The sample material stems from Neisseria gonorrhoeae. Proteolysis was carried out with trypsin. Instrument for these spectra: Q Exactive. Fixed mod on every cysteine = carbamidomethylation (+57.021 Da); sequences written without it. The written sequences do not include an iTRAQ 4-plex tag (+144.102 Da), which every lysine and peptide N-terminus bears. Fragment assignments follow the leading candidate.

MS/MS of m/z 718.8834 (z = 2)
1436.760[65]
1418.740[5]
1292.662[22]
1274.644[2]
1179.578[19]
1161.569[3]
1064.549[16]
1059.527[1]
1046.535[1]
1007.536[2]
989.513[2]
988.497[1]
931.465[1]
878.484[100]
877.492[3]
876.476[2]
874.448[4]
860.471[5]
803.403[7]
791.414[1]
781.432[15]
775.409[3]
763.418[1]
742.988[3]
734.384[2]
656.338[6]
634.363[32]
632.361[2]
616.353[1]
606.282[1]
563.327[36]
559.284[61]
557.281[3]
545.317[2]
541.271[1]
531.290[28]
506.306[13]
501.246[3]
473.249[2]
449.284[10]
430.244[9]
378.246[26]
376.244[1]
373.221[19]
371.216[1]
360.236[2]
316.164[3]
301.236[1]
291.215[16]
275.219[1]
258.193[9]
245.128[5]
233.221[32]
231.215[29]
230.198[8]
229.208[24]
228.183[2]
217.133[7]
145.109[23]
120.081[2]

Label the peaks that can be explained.
291.215 is y1; 378.246 is y2; 449.284 is y3; 506.306 is y4; 563.327 is y5; 634.363 is y6; 781.432 is y7; 878.484 is y8; 1007.536 is y9; 1064.549 is y10; 1179.578 is y11; 258.193 is b1; 373.221 is b2; 430.244 is b3; 559.284 is b4; 656.338 is b5; 803.403 is b6; 874.448 is b7; 931.465 is b8; 1059.527 is b10; 360.236 is y2-18; 545.317 is y5-18; 616.353 is y6-18; 763.418 is y7-18; 860.471 is y8-18; 989.513 is y9-18; 1046.535 is y10-18; 1161.569 is y11-18; 541.271 is b4-18; 230.198 is a1; 531.290 is a4; 775.409 is a6; 1436.760 is p; 217.133 is int PF-28; 245.128 is int PF; 316.164 is int PFA; 501.246 is int PFAGGA; 120.081 is F immonium; 145.109 is cleaved tag

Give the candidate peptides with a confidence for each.
IDGEPFAGGASK (99%)

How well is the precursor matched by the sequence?
Calculation gives m/z 718.8848, hence an error of -2.0 ppm.

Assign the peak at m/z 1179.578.
The peak at m/z 1179.578 is y11: the last 11 residues (DGEPFAGGASK), charge 1+.